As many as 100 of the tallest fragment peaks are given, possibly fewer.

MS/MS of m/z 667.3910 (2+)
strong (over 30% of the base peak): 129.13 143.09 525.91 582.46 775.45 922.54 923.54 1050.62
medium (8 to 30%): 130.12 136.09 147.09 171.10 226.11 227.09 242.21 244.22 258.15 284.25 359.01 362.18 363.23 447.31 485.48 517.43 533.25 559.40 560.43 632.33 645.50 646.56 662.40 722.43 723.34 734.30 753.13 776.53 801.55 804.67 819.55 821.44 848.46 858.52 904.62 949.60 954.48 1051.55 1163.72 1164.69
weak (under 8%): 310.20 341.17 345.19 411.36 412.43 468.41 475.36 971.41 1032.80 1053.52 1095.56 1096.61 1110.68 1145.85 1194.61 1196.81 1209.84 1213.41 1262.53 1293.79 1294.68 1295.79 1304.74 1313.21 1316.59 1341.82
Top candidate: AVLKFIEGISEK [99%]
Modifications: none
Chemical formula: C62H104N14O18
Theoretical neutral mass: 1332.7653 Da
Explained intensity: 60%
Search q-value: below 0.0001
Organism: Homo sapiens
Residues the ladder does not order: A1-V2, S10-E11
Ions assigned: 129.13 [y1-H2O]; 143.09 [a2]; 147.09 [y1]; 171.10 [b2]; 258.15 [y2-H2O]; 284.25 [b3]; 345.19 [y3-H2O]; 363.23 [y3]; 525.91 [y9++]; 533.25 [y5]; 559.40 [b5]; 582.46 [y10++]; 662.40 [y6]; 775.45 [y7]; 776.53 [y7 M+1]; 801.55 [b7]; 858.52 [b8]; 922.54 [y8]; 923.54 [y8 M+1]; 1050.62 [y9]; 1051.55 [y9 M+1]; 1163.72 [y10]; 1164.69 [y10 M+1]

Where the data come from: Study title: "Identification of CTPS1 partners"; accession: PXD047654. Organism of origin: Homo sapiens. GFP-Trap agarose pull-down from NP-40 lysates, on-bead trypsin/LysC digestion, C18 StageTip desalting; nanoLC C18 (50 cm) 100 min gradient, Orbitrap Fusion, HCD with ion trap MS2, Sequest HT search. Sample details: strain: HEK293T; material: cells; extract: GFP-Trap immunoprecipitate, on-bead tryptic digest. Protein digestion was performed with trypsin. Which instrument and fragmentation? Orbitrap Fusion and HCD. Low-resolution MS/MS; allow 0.5 m/z on fragment masses.